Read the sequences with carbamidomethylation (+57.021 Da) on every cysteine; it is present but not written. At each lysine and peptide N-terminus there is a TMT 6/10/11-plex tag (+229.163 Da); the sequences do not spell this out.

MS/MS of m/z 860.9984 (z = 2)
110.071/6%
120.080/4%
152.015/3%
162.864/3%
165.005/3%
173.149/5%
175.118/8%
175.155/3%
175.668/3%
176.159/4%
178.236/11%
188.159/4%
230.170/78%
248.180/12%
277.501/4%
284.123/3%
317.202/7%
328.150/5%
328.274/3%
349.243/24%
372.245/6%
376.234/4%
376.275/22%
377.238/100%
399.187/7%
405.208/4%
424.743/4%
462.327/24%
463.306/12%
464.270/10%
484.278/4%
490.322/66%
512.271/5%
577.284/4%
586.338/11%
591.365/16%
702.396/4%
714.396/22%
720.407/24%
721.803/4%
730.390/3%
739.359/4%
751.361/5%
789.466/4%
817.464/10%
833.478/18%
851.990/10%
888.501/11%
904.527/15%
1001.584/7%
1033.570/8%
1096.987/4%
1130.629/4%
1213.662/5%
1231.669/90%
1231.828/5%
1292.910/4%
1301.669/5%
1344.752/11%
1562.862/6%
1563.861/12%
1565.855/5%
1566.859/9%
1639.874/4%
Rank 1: FIPTEAIEQSK, 99%
Modified residues: only the fixed ones; Matched intensity: 70%; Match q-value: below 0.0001; Protein: Complement component C9 (C9, A0ABI8A5A3); Residues: 243-253; Organism: Felis catus; Measured neutral mass: 1719.982 Da; Order not shown by the fragments: P3-T4
Matched peaks:
110.071/6% = ?
120.080/4% = imm F
152.015/3% = ?
162.864/3% = ?
165.005/3% = ?
173.149/5% = ?
175.118/8% = ?
175.155/3% = ?
175.668/3% = ?
176.159/4% = ?
178.236/11% = ?
188.159/4% = ?
230.170/78% = whole tag
248.180/12% = ?
277.501/4% = ?
284.123/3% = ?
317.202/7% = ?
328.150/5% = int(PTE)
328.274/3% = ?
349.243/24% = a(1)
372.245/6% = ?
376.234/4% = ?
376.275/22% = y(1)
377.238/100% = b(1)
399.187/7% = int(PTEA)
405.208/4% = ?
424.743/4% = ?
462.327/24% = a(2)
463.306/12% = y(2)
464.270/10% = ?
484.278/4% = ?
490.322/66% = b(2)
512.271/5% = int(PTEAI)
577.284/4% = ?
586.338/11% = ?
591.365/16% = y(3)
702.396/4% = y(4)-H2O
714.396/22% = ?
720.407/24% = y(4)
721.803/4% = ?
730.390/3% = ?
739.359/4% = ?
751.361/5% = ?
789.466/4% = a(5)
817.464/10% = b(5)
833.478/18% = ?
851.990/10% = parent-H2O^2+
888.501/11% = b(6)
904.527/15% = y(6)
1001.584/7% = b(7)
1033.570/8% = y(7)
1096.987/4% = ?
1130.629/4% = b(8)
1213.662/5% = y(9)-H2O
1231.669/90% = y(9)
1231.828/5% = ?
1292.910/4% = ?
1301.669/5% = ?
1344.752/11% = y(10)
1562.862/6% = ?
1563.861/12% = ?
1565.855/5% = ?
1566.859/9% = ?
1639.874/4% = ?

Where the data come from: The sample comes from Felis catus. Conditions of this sample: material: kidney cortex. The peptides come from proteins digested with trypsin. The instrument was Orbitrap Fusion Lumos.